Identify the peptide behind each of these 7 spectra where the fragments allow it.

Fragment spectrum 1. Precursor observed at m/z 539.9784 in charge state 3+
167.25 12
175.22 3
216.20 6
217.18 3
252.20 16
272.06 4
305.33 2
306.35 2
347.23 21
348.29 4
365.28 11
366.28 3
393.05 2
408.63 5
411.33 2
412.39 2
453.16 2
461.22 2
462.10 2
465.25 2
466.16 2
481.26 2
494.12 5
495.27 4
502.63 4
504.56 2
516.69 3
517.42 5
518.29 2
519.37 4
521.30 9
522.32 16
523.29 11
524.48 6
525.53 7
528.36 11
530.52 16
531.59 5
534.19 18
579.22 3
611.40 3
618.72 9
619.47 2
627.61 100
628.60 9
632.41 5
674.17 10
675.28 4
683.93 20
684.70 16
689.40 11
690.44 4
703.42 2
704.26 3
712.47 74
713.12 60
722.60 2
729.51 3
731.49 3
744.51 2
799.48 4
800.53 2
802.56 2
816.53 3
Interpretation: H(+57.02)GLPGIGLSTSLRPR - 40%; (+57.02)-HGLPGIGLSTSLRPR - 30%
Positional isomers that this scan does not fully resolve.
Identified fragments, taking the likeliest candidate: [(167.25, "a1"), (175.22, "y1"), (252.20, "b2"), (347.23, "b3-H2O"), (365.28, "b3"), (366.28, "b3 M+1"), (519.37, "b5"), (530.52, "b11-H2O^2"), (534.19, "prec-H2O^3"), (627.61, "y12^2"), (632.41, "b6"), (674.17, "b13^2"), (683.93, "y13^2"), (689.40, "b7"), (690.44, "b7 M+1"), (712.47, "y14^2"), (729.51, "y6"), (802.56, "b8"), (816.53, "y7")]

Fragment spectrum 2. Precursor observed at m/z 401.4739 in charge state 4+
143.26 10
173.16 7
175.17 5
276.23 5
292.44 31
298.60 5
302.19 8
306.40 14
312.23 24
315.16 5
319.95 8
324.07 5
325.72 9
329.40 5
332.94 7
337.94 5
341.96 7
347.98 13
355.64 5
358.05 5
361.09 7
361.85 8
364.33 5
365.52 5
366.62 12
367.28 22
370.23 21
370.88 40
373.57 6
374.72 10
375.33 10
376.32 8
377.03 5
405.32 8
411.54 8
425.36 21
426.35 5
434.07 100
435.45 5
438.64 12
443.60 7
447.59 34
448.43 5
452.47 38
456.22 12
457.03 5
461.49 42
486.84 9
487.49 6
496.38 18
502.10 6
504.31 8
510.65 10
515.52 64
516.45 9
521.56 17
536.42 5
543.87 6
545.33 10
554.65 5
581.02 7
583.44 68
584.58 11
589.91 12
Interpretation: (+57.02)-KKGSSFQTVSALHR - 45%; KK(+57.02)GSSFQTVSALHR - 5%; K(+57.02)KGSSFQTVSALHR - 5%
Positional isomers that this scan does not fully resolve.
Identified fragments, taking the likeliest candidate: [(175.17, "y1"), (292.44, "y5^2"), (312.23, "y2"), (425.36, "y3"), (426.35, "y3 M+1"), (452.47, "b8-H2O^2"), (456.22, "y8^2"), (461.49, "b8^2"), (496.38, "y4"), (545.33, "b5"), (583.44, "y5"), (584.58, "y5 M+1"), (589.91, "b11^2")]

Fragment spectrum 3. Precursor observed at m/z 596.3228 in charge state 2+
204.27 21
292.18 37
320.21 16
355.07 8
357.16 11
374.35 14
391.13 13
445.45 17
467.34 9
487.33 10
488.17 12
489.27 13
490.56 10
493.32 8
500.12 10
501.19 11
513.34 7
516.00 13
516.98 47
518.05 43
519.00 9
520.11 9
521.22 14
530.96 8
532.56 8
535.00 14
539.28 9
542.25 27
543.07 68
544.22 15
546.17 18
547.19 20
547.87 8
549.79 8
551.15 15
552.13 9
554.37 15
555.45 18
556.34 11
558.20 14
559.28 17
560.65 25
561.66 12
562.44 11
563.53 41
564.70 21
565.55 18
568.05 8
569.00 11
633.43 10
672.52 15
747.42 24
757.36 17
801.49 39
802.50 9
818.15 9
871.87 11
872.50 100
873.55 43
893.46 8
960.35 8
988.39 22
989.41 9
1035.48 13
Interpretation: (+57.02)-VYAENIAGIGK - 85%
Modifications: carbamidomethylation on the N-terminus | Theoretical neutral mass: 1190.6295 Da | Error: +1.3 ppm | Protein: Titin (Ttn, A2ASS6) | Taxon: Mus musculus
Identified fragments: [(204.27, "y2"), (292.18, "a2"), (320.21, "b2"), (374.35, "y4"), (391.13, "b3"), (445.45, "y5"), (520.11, "b4"), (672.52, "y7"), (747.42, "b6"), (801.49, "y8"), (802.50, "y8 M+1"), (872.50, "y9"), (873.55, "y9 M+1"), (988.39, "b9"), (989.41, "b9 M+1"), (1035.48, "y10")]

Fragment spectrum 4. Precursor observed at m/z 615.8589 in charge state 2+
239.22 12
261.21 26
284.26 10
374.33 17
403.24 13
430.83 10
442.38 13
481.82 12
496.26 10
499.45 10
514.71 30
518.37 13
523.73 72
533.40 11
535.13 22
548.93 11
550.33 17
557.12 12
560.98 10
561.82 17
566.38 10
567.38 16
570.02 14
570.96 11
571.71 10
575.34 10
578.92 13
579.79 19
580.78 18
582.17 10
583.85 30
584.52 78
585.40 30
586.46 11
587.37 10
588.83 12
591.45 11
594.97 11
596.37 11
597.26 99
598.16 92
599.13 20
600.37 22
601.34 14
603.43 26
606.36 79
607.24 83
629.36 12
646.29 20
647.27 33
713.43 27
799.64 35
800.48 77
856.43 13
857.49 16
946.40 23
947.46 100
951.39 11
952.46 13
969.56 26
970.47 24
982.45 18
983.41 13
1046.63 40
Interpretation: LAVFSQ(+0.98)PIINK - 98%
Modifications: deamidation on Q6 | Theoretical neutral mass: 1229.7020 Da | Error: +1.0 ppm | Protein: Ryanodine receptor 2 (Ryr2, E9Q401) | Taxon: Mus musculus
Identified fragments: [(261.21, "y2"), (284.26, "b3"), (374.33, "y3"), (403.24, "a4"), (518.37, "b5"), (523.73, "y9^2"), (567.38, "y5-NH3"), (584.52, "y5"), (585.40, "y5 M+1"), (607.24, "prec-H2O^2"), (629.36, "b6-H2O"), (647.27, "b6"), (713.43, "y6"), (800.48, "y7"), (857.49, "b8"), (947.46, "y8"), (1046.63, "y9")]

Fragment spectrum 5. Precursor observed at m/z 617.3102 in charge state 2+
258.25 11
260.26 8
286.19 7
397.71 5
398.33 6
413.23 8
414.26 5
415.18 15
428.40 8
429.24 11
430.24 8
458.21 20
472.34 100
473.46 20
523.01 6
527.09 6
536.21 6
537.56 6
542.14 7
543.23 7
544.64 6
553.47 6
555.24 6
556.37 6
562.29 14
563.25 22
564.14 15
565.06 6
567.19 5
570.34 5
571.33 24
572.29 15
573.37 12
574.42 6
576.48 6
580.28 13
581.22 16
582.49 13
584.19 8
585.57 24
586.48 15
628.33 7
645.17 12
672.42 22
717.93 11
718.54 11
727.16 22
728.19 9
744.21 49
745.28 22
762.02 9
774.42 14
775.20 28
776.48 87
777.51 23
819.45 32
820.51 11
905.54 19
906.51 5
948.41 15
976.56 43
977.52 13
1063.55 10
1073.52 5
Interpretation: (+57.02)-NNEFTVPDLK - 70%
Identified fragments: [(258.25, "a2"), (260.26, "y2"), (415.18, "b3"), (472.34, "y4"), (473.46, "y4 M+1"), (553.47, "y5-H2O"), (562.29, "b4"), (571.33, "y5"), (672.42, "y6"), (819.45, "y7"), (820.51, "y7 M+1"), (948.41, "y8")]

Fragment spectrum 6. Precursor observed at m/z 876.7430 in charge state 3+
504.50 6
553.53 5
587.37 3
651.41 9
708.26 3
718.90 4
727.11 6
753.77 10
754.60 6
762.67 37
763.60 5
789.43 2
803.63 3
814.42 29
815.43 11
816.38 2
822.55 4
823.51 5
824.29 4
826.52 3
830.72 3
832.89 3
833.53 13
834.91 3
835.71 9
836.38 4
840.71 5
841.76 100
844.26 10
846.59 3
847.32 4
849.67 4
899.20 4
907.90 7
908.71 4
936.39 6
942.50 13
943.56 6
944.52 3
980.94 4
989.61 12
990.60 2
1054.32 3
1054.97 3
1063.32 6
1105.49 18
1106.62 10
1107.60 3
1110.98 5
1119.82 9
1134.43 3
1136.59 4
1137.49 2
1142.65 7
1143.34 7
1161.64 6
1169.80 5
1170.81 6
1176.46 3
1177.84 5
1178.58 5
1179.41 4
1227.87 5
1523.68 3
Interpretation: (+57.02)-SEAPPHIFSISDNAYQYM(+15.99)LTDR - 40%; SEAPPH(+57.02)IFSISDNAYQYM(+15.99)LTDR - 15%; SE(+57.02)APPHIFSISDNAYQYM(+15.99)LTDR - 5%
Positional isomers that this scan does not fully resolve.
Identified fragments, taking the likeliest candidate: [(504.50, "y4"), (651.41, "y5"), (727.11, "b13^2"), (753.77, "b14-H2O^2 or b14-NH3^2"), (762.67, "b14^2"), (789.43, "b7"), (803.63, "y13^2"), (814.42, "y6"), (815.43, "y6 M+1"), (844.26, "b15^2"), (936.39, "b8"), (942.50, "y7"), (943.56, "y7 M+1"), (989.61, "b17^2"), (1105.49, "y8"), (1106.62, "y8 M+1"), (1119.82, "b19^2"), (1136.59, "b10"), (1137.49, "b10 M+1"), (1142.65, "y19^2"), (1176.46, "y9"), (1523.68, "b14")]

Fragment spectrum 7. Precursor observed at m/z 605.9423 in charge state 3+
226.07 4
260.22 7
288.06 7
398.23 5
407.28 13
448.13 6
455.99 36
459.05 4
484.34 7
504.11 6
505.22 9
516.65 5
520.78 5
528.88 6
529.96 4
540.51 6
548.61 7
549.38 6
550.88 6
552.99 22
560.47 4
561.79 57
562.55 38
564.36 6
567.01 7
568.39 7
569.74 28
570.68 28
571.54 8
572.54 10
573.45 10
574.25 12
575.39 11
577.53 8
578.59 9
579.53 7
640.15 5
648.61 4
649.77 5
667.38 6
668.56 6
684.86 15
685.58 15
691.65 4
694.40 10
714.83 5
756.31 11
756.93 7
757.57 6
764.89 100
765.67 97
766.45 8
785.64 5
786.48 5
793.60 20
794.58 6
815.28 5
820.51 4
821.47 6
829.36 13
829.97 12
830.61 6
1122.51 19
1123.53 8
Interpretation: (+57.02)-TEC(+57.02)FVPDDKEEYVK - 80%
Identified fragments: [(260.22, "a2"), (288.06, "b2"), (448.13, "b3"), (455.99, "y7^2"), (552.99, "y9-H2O^2"), (561.79, "y9^2"), (667.38, "y5"), (684.86, "y11^2"), (694.40, "b5"), (756.31, "y12-NH3^2 or y12-H2O^2"), (764.89, "y12^2"), (829.36, "y13^2"), (1122.51, "y9"), (1123.53, "y9 M+1")]

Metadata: Origin (species): Mus musculus. The study maps proteins that bind the cardiac ryanodine receptor RyR2 in mouse ventricles and asks how phosphorylation at serine 2814 changes these interactions. Wild-type ventricular lysates were pulled down with anti-RyR2 antibody, IgG isotype control or beads only. Parallel anti-RyR2 pull-downs were done from wild-type, S2814A (non-phosphorylatable) and S2814D (phosphomimetic) knock-in mice. Ventricular lysates immunoprecipitated (anti-RyR2, IgG or beads only) on Protein G agarose, SDS-PAGE, lanes cut into 10 slices, in-gel digestion; nanoLC-MS/MS on LTQ Orbitrap Discovery; MaxQuant LFQ and Proteome Discoverer PSM counts. Digestion was done with trypsin. MS/MS on LTQ Orbitrap Discovery, fragmentation by CID. The fragment scans are low resolution (about ±0.5 m/z).